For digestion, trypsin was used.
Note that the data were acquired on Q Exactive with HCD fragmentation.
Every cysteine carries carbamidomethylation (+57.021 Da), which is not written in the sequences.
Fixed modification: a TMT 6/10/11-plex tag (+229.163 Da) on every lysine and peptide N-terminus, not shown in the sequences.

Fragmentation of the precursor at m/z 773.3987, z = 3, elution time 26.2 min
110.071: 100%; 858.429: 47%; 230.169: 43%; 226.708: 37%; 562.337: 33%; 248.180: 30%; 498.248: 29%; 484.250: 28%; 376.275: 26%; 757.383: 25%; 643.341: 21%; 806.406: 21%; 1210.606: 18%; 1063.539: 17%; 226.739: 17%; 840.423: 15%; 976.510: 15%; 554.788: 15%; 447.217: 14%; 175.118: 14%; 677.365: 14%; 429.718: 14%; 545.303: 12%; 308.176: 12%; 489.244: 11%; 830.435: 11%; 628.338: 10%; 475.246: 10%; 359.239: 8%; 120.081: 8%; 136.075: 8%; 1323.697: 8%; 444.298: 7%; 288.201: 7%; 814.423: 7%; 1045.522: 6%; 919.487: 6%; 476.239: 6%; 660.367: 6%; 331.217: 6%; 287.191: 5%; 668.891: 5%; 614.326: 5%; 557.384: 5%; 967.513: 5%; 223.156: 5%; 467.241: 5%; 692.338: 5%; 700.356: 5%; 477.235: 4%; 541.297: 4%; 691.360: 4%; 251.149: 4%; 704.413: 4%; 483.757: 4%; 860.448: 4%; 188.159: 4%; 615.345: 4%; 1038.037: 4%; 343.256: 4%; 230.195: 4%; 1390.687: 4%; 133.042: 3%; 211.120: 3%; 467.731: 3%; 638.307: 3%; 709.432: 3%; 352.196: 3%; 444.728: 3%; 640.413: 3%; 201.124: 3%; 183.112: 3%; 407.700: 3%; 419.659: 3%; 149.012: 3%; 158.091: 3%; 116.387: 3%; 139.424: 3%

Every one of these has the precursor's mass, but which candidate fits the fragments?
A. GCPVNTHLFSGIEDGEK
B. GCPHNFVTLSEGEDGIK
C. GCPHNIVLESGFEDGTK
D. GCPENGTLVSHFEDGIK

Which one? A, GCPVNTHLFSGIEDGEK. In terms of matched b and y ions, the counts are 17 for A, 7 for B, 3 for C and 5 for D.

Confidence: 99%
Fragment assignments:
H immonium	110.07
b6	858.43
tag ion	230.17
y3	562.34
b7²⁺	498.25
y1	376.28
b5	757.38
b4	643.34
y5	806.41
y9	1210.61
y8	1063.54
b6-H2O	840.42
y7	976.51
b8²⁺	554.79
b2	447.22
y4	677.37
y3-NH3	545.30
b7-H2O²⁺	489.24
a6	830.44
F immonium	120.08
y10	1323.70
y8-H2O	1045.52
y6	919.49
b1	287.19
int HL-CO	223.16
b11²⁺	700.36
int HL	251.15
a4	615.35
C(cam) immonium	133.04
int THL	352.20